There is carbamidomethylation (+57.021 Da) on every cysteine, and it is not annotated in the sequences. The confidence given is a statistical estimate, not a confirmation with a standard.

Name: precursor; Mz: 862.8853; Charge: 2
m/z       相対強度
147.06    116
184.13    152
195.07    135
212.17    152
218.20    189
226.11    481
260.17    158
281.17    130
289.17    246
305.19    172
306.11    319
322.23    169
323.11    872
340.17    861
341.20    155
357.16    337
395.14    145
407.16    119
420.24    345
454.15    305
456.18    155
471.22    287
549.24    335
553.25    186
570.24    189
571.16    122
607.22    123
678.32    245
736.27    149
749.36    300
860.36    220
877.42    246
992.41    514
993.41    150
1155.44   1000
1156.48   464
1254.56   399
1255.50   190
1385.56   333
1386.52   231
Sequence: NPQMVYDQAEEMAAK
Confidence: secure, 99%
Molecular formula: C72H113N19O26S2 | Theoretical neutral mass: 1723.7546 Da | Bonds covered: 13 of 14 | Protein match: SSU ribosomal protein S1P (Tery_4663, Q10VU3) | Position in protein: 277-291 | Organism: Trichodesmium erythraeum | Measured neutral mass: 1723.756 Da | Order not fixed by the main ion series: N1-P2
Interpreted peaks: 147.06 y1, 184.13 a2, 195.07 b2-NH3, 212.17 b2, 218.20 y2, 289.17 y3, 322.23 b3-H2O, 323.11 b3-NH3, 340.17 b3, 420.24 y4, 454.15 b4-NH3, 471.22 b4, 549.24 y5, 553.25 b5-NH3, 570.24 b5, 678.32 y6, 749.36 y7, 860.36 y8-NH3, 877.42 y8, 992.41 y9, 993.41 y9 isotope, 1155.44 y10, 1156.48 y10 isotope, 1254.56 y11, 1255.50 y11 isotope, 1385.56 y12, 1386.52 y12 isotope

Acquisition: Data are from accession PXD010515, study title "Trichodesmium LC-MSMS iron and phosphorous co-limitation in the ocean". Species: Trichodesmium erythraeum IMS101. The sample: strain: IMS101. Proteins were digested with trypsin. The spectra were recorded on Orbitrap Fusion. Low-resolution MS/MS; allow 0.5 m/z on fragment masses.